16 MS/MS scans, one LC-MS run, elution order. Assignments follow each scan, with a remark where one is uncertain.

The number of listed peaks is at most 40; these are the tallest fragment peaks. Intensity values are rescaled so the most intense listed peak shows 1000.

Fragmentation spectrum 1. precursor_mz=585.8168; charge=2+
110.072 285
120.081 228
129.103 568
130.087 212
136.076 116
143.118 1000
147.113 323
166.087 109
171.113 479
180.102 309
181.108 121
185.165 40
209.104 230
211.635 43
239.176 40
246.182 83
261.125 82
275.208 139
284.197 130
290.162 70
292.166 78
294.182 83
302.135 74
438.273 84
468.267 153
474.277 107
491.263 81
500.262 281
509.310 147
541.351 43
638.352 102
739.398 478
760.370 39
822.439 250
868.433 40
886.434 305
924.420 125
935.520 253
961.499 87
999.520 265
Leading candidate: AVLM[Oxidation]TEAYKK isolated at M+1
Estimated confidence: secure
Annotated peaks:
| m/z | ion |
|---|---|
| 143.118 | a2 |
| 129.103 | y1-H2O |
| 171.113 | b2 |
| 739.398 | y6 |
| 147.113 | y1 |
| 886.434 | y7 |
| 500.262 | y8 2+ |
| 999.520 | y8 |
| 935.520 | y8-CH4SO |
| 822.439 | y7-CH4SO |
| 130.087 | y1-NH3 |
| 468.267 | y8-CH4SO 2+ |
| 509.310 | y4 |
| 275.208 | y2 |
| 284.197 | b3 |
| 136.076 | immonium Y |
| 638.352 | y5 |
| 438.273 | y3 |
| 261.125 | LM[Oxidation] internal |
| 491.263 | y8-H2O 2+ |
| 292.166 | YK internal |
| 302.135 | TEA internal |
| 868.433 | y7-H2O |

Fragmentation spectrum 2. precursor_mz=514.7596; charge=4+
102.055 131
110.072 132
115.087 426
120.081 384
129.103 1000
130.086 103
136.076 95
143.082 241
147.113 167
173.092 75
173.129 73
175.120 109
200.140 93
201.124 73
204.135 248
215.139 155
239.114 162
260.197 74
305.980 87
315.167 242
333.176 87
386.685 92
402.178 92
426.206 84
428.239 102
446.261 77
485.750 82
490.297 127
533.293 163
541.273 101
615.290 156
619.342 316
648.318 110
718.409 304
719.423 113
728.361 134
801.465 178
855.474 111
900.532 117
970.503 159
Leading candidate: AAELAKENMQN[Deamidated]HVETLTR
Estimated confidence: probable
Annotated peaks:
| m/z | ion |
|---|---|
| 115.087 | a2 |
| 619.342 | y5 |
| 718.409 | y6 |
| 143.082 | b2 |
| 970.503 | y8 |
| 615.290 | y10 2+ |
| 110.072 | immonium H |
| 102.055 | immonium E |
| 490.297 | y4 |
| 855.474 | y7 |
| 175.120 | y1 |
| 428.239 | y7 2+ |
| 541.273 | y9-NH3 2+ |
| 485.750 | y8 2+ |

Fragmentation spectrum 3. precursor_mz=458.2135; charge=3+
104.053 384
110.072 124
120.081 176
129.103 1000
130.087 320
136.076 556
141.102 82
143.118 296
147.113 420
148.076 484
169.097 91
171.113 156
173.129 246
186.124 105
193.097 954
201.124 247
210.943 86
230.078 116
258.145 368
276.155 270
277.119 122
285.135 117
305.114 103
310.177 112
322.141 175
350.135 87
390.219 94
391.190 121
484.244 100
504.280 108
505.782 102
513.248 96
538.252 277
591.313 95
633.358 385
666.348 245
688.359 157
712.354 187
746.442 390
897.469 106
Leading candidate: [Carbamidomethyl]-YEEDIKFDEK
Estimated confidence: favoured
Annotated peaks:
| m/z | ion |
|---|---|
| 129.103 | y1-H2O |
| 193.097 | a1 |
| 136.076 | immonium Y |
| 147.113 | y1 |
| 258.145 | y2-H2O |
| 130.087 | y1-NH3 |
| 538.252 | y4 |
| 276.155 | y2 |
| 666.348 | y5 |
| 120.081 | immonium F |
| 322.141 | a2 |
| 504.280 | DIKF internal |
| 390.219 | y6 2+ |
| 350.135 | b2 |

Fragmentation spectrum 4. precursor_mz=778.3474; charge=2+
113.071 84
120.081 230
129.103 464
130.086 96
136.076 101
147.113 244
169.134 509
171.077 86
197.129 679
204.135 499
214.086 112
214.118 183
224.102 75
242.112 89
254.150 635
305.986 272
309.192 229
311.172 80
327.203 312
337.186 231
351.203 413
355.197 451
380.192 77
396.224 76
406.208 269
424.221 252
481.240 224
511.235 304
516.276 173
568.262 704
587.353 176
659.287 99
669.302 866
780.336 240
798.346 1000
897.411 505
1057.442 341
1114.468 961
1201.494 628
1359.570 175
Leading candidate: [Delta:H(2)C(2)]-LGGTSGC[Carbamidomethyl]VETGC[Carbamidomethyl]FGK
Estimated confidence: probable
Annotated peaks:
| m/z | ion |
|---|---|
| 798.346 | y7 |
| 1114.468 | y10 |
| 669.302 | y6 |
| 568.262 | y5 |
| 197.129 | b2 |
| 254.150 | b3 |
| 1201.494 | y11 |
| 169.134 | a2 |
| 897.411 | y8 |
| 204.135 | y2 |
| 129.103 | y1-H2O |
| 355.197 | b4 |
| 351.203 | y3 |
| 1057.442 | y9 |
| 327.203 | a4 |
| 511.235 | y4 |
| 424.221 | b5-H2O |
| 147.113 | y1 |
| 780.336 | y7-H2O |
| 337.186 | b4-H2O |
| 120.081 | immonium F |
| 481.240 | b6-H2O |
| 1359.570 | y13 |
| 659.287 | b7 |
| 130.086 | y1-NH3 |

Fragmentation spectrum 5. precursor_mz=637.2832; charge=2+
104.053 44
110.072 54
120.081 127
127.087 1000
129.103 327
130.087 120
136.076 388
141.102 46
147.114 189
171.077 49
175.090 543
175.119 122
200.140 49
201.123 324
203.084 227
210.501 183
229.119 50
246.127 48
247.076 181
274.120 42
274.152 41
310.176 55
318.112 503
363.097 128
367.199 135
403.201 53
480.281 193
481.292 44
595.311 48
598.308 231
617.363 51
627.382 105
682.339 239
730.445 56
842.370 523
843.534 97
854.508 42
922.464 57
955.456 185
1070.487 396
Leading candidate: AMDIC[Carbamidomethyl]SDLGYK isolated at M+1
Estimated confidence: secure
Annotated peaks:
| m/z | ion |
|---|---|
| 175.090 | a2 |
| 842.370 | y7 |
| 318.112 | b3 |
| 1070.487 | y9 |
| 136.076 | immonium Y |
| 129.103 | y1-H2O |
| 201.123 | DI-CO internal |
| 682.339 | y6 |
| 203.084 | b2 |
| 480.281 | y4 |
| 147.114 | y1 |
| 955.456 | y8 |
| 247.076 | MD internal |
| 367.199 | y3 |
| 363.097 | C[Carbamidomethyl]SD internal |
| 130.087 | y1-NH3 |
| 310.176 | y2 |
| 229.119 | DI internal |
| 246.127 | IC[Carbamidomethyl]-CO internal |
| 595.311 | y5 |
| 104.053 | immonium M |
| 274.120 | IC[Carbamidomethyl] internal |

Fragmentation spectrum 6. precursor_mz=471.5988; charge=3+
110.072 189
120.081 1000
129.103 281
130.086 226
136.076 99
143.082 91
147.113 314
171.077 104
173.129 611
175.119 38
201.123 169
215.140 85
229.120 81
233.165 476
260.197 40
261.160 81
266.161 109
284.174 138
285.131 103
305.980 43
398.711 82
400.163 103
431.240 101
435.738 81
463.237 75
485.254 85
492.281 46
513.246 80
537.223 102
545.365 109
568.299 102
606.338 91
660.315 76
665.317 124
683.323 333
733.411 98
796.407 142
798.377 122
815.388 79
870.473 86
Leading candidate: SLVELHEGSISLK isolated at M+1
Estimated confidence: secure
Annotated peaks:
| m/z | ion |
|---|---|
| 173.129 | a2 |
| 147.113 | y1 |
| 129.103 | y1-H2O |
| 130.086 | y1-NH3 |
| 110.072 | immonium H |
| 201.123 | b2 |
| 733.411 | y7 |
| 606.338 | y11 2+ |
| 870.473 | y8 |
| 435.738 | y8 2+ |
| 492.281 | y9 2+ |
| 260.197 | y2 |

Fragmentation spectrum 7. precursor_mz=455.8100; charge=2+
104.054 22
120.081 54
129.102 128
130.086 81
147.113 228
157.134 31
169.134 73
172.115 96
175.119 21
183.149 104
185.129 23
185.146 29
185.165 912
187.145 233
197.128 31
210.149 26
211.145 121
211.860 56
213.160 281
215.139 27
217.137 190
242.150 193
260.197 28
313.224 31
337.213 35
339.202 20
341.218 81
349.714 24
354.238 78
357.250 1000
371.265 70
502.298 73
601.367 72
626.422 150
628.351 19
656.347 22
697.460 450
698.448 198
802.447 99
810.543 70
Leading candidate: VLAGIVPLK isolated at M+1
Estimated confidence: secure
Annotated peaks:
| m/z | ion |
|---|---|
| 357.250 | y3 |
| 185.165 | a2 |
| 697.460 | y7 |
| 213.160 | b2 |
| 147.113 | y1 |
| 242.150 | LAG internal |
| 626.422 | y6 |
| 129.102 | y1-H2O |
| 211.145 | PL internal |
| 183.149 | PL-CO internal |
| 341.218 | b4 |
| 130.086 | y1-NH3 |
| 169.134 | VP-CO internal |
| 810.543 | y8 |
| 313.224 | a4 |
| 197.128 | VP internal |
| 157.134 | LA-CO internal |
| 260.197 | y2 |
| 185.129 | LA internal |

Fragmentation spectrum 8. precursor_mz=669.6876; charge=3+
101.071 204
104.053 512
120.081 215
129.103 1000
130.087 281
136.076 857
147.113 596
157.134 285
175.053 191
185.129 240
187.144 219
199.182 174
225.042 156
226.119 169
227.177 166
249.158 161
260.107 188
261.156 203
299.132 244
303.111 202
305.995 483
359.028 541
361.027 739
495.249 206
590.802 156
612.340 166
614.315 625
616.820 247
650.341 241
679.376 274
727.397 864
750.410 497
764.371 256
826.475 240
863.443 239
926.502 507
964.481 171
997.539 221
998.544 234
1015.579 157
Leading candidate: KDADIAIVPSNMAAIAYNK isolated at M+2
Estimated confidence: probable
Annotated peaks:
| m/z | ion |
|---|---|
| 129.103 | y1-H2O |
| 727.397 | b7 |
| 136.076 | immonium Y |
| 614.315 | b6 |
| 147.113 | y1 |
| 104.053 | immonium M |
| 750.410 | y7 |
| 130.087 | y1-NH3 |
| 679.376 | y6 |
| 299.132 | PSN internal |
| 826.475 | b8 |
| 495.249 | y4 |
| 261.156 | y2 |
| 226.119 | b2-H2O |

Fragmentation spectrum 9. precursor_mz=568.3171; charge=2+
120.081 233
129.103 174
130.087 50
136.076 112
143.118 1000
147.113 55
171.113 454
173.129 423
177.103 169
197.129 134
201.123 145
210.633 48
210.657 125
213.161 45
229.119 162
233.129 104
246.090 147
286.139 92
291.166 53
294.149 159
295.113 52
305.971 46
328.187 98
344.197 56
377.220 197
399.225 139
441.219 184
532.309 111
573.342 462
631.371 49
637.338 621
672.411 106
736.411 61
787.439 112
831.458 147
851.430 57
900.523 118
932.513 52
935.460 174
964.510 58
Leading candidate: AVLDVPVFM[Oxidation]K isolated at M+1
Estimated confidence: secure
Annotated peaks:
| m/z | ion |
|---|---|
| 143.118 | a2 |
| 637.338 | y5 |
| 573.342 | y5-CH4SO |
| 171.113 | b2 |
| 120.081 | immonium F |
| 377.220 | y3-CH4SO |
| 441.219 | y3 |
| 129.103 | y1-H2O |
| 229.119 | LD internal |
| 294.149 | y2 |
| 201.123 | LD-CO internal |
| 399.225 | b4 |
| 197.129 | VP internal |
| 900.523 | y8-CH4SO |
| 787.439 | y7-CH4SO |
| 672.411 | y6-CH4SO |
| 328.187 | VLD internal |
| 736.411 | y6 |
| 964.510 | y8 |
| 851.430 | y7 |
| 344.197 | PVF internal |
| 147.113 | y1 |
| 295.113 | FM[Oxidation] internal |
| 130.087 | y1-NH3 |
| 213.161 | VL internal |

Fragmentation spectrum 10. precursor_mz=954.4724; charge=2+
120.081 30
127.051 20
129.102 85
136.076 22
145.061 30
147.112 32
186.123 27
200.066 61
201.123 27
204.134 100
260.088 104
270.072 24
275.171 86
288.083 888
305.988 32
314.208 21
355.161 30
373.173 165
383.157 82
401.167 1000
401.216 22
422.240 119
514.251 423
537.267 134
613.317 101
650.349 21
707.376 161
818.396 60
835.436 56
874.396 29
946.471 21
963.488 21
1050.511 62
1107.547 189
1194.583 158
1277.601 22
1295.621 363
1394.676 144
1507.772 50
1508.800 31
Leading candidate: [Carbamidomethyl]-DDILVTSGSQQGLDFAGK
Estimated confidence: favoured
Annotated peaks:
| m/z | ion |
|---|---|
| 401.167 | b3 |
| 288.083 | b2 |
| 514.251 | b4 |
| 1295.621 | y13 |
| 1107.547 | y11 |
| 373.173 | a3 |
| 707.376 | y7 |
| 1194.583 | y12 |
| 1394.676 | y14 |
| 537.267 | y5 |
| 422.240 | y4 |
| 260.088 | a2 |
| 613.317 | b5 |
| 204.134 | y2 |
| 275.171 | y3 |
| 129.102 | y1-H2O |
| 383.157 | b3-H2O |
| 1050.511 | y10 |
| 818.396 | y8-NH3 |
| 835.436 | y8 |
| 1507.772 | y15 |
| 147.112 | y1 |
| 120.081 | immonium F |
| 145.061 | a1 |
| 201.123 | VT internal |
| 186.123 | y2-H2O |
| 270.072 | b2-H2O |
| 1277.601 | y13-H2O |
| 946.471 | y9-NH3 |
| 314.208 | LVT internal |
| 650.349 | y6 |
| 963.488 | y9 |

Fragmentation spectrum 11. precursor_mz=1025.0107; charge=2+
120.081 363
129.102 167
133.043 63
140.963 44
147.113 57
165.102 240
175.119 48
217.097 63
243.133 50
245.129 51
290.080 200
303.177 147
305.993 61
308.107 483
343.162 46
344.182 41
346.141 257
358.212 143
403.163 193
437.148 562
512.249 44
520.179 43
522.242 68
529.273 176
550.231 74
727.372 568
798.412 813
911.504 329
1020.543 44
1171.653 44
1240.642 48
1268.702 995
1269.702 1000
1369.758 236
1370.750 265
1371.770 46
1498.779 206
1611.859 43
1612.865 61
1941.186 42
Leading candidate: FC[Carbamidomethyl]EIETPFLIAPTPEGAR isolated at M+1
Estimated confidence: secure
Annotated peaks:
| m/z | ion |
|---|---|
| 1269.702 | y12 iso1 |
| 1268.702 | y12 |
| 798.412 | y8 |
| 727.372 | y7 |
| 437.148 | b3 |
| 308.107 | b2 |
| 120.081 | immonium F |
| 911.504 | y9 |
| 1370.750 | y13 iso1 |
| 1369.758 | y13 |
| 1498.779 | y14 |
| 290.080 | C[Carbamidomethyl]E internal |
| 403.163 | C[Carbamidomethyl]EI internal |
| 529.273 | y5 |
| 303.177 | y3 |
| 358.212 | PFL internal |
| 550.231 | b4 |
| 522.242 | a4 |
| 133.043 | immonium C(cam) |
| 1612.865 | y15 iso1 |
| 245.129 | PF internal |
| 243.133 | EI internal |
| 175.119 | y1 |
| 512.249 | y5-NH3 |
| 1171.653 | y11 |
| 1611.859 | y15 |
| 344.182 | IET internal |

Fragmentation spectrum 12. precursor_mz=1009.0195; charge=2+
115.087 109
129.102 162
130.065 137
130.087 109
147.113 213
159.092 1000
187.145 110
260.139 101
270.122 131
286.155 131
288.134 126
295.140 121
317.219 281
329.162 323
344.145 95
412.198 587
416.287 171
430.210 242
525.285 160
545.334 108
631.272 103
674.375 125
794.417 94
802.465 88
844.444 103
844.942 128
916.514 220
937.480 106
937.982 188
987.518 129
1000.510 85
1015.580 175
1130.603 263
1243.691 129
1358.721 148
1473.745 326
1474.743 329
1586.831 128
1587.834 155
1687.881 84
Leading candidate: DISNLIEEEGNKERELK isolated at M+1
Estimated confidence: probable
Annotated peaks:
| m/z | ion |
|---|---|
| 1474.743 | y12 iso1 |
| 1473.745 | y12 |
| 916.514 | y7 |
| 147.113 | y1 |
| 129.102 | y1-H2O |
| 1587.834 | y13 iso1 |
| 1586.831 | y13 |
| 674.375 | y5 |
| 130.087 | y1-NH3 |
| 545.334 | y4 |
| 802.465 | y6 |

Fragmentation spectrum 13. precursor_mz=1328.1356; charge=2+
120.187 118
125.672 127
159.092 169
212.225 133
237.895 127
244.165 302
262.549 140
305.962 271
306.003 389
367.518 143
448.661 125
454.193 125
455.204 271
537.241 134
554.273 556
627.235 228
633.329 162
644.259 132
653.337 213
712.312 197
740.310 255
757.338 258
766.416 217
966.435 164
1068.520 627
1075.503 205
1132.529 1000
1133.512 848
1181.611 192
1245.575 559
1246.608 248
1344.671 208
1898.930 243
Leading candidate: GDIEDNLPGWN[Deamidated]VVIGPEESM[Oxidation]ELPK
Estimated confidence: uncertain
Other contenders: GDIEDNLPGWNVVIGPEESM[Oxidation]ELPK isolated at M+1, uncertain
A deamidated peptide is hard to tell from a heavier isotope of the unmodified one.
Annotated peaks, taking the likeliest candidate:
| m/z | ion |
|---|---|
| 1132.529 | y10 |
| 1068.520 | y10-CH4SO |
| 244.165 | y2 |
| 757.338 | b7 |
| 740.310 | b7-NH3 |
| 1898.930 | y17 |
| 627.235 | b6-NH3 |
| 1344.671 | y12 |
| 1075.503 | y9 |
| 1181.611 | y11-CH4SO |
| 159.092 | immonium W |
| 633.329 | y5 |
| 644.259 | b6 |

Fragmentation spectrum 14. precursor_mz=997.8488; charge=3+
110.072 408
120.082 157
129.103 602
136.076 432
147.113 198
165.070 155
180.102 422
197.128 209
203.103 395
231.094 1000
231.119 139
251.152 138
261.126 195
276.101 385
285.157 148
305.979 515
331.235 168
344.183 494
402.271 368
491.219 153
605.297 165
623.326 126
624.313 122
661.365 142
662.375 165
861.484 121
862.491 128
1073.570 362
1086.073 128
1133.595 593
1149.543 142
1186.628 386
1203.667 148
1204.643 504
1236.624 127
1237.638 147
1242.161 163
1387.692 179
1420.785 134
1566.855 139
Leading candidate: TEIM[Oxidation]QSLDAPAHLFTLAGNTTVC[Carbamidomethyl]VAALK isolated at M+3
Estimated confidence: probable
Annotated peaks:
| m/z | ion |
|---|---|
| 231.094 | b2 |
| 129.103 | y1-H2O |
| 1133.595 | y11 |
| 1204.643 | y12 |
| 344.183 | b3 |
| 110.072 | immonium H |
| 203.103 | a2 |
| 1186.628 | y12-H2O |
| 276.101 | M[Oxidation]Q internal |
| 402.271 | y4 |
| 147.113 | y1 |
| 261.126 | IM[Oxidation] internal |
| 331.235 | y3 |
| 662.375 | y6 iso1 |
| 120.082 | immonium F |
| 491.219 | b4 |
| 661.365 | y6 |
| 251.152 | HL internal |
| 862.491 | y8 iso1 |
| 861.484 | y8 |

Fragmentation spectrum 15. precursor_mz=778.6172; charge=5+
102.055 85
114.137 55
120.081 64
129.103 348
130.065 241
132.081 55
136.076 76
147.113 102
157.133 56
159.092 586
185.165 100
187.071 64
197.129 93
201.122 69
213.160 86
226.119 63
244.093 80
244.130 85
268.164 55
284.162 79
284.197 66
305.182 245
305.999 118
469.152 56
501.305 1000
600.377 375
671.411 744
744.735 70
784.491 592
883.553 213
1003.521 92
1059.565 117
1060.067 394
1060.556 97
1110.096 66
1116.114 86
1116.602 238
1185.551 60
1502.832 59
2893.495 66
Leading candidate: IDKPGAN[Deamidated]PDKVKQELADQGLLVEDWGGEVIAVPVSAK isolated at M+2
Estimated confidence: uncertain
Other contenders: IDKPGANPDKVKQ[Deamidated]ELADQGLLVEDWGGEVIAVPVSAK isolated at M+2, outside chance; IDKPGANPDKVKQELADQ[Deamidated]GLLVEDWGGEVIAVPVSAK isolated at M+2, outside chance
Annotated peaks, taking the likeliest candidate:
| m/z | ion |
|---|---|
| 501.305 | y5 |
| 671.411 | y7 |
| 784.491 | y8 |
| 159.092 | immonium W |
| 1060.067 | b20 2+ |
| 600.377 | y6 |
| 129.103 | y1-H2O |
| 305.182 | y3 |
| 1116.602 | b21 2+ |
| 883.553 | y9 |
| 147.113 | y1 |
| 185.165 | LV-CO internal |
| 197.129 | VP internal |
| 1003.521 | b19 2+ |
| 213.160 | LV internal |
| 244.130 | DK internal |
| 102.055 | immonium E |
| 244.093 | DQ internal |
| 284.162 | PVS internal |
| 744.735 | b21 3+ |
| 201.122 | a2 |
| 284.197 | GLL internal |
| 187.071 | AN[Deamidated] internal |
| 226.119 | PGA internal |
| 268.164 | AVP internal |

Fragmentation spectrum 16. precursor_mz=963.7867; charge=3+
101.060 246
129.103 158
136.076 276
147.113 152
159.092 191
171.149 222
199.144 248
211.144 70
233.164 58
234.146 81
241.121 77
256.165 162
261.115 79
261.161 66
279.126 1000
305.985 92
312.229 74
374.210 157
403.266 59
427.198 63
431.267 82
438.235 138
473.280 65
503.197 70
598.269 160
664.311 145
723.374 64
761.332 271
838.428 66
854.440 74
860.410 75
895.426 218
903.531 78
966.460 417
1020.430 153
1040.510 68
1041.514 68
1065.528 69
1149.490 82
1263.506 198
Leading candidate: VVLFAPLYVSNYC[Carbamidomethyl]VNEC[Carbamidomethyl]VYC[Carbamidomethyl]GFSK isolated at M+1
Estimated confidence: probable
Annotated peaks:
| m/z | ion |
|---|---|
| 136.076 | immonium Y |
| 761.332 | y6 |
| 199.144 | b2 |
| 171.149 | a2 |
| 1263.506 | y10 |
| 598.269 | y5 |
| 129.103 | y1-H2O |
| 374.210 | PLY internal |
| 1020.430 | y8 |
| 147.113 | y1 |
| 438.235 | y4 |
| 1149.490 | y9 |
| 431.267 | VLFA internal |
| 234.146 | y2 |
| 903.531 | b8 |
| 860.410 | y7 |
| 312.229 | b3 |
| 473.280 | PLYV internal |

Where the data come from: Organism(s): Clostridioides difficile 630. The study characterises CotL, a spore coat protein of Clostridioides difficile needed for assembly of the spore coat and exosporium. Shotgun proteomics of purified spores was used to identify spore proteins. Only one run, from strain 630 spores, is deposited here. Experimental condition: strain: 630; material: spores; extract: total spore proteins, urea 8 M. enzyme=trypsin. Mass spectrometer Q Exactive HF, fragmentation HCD.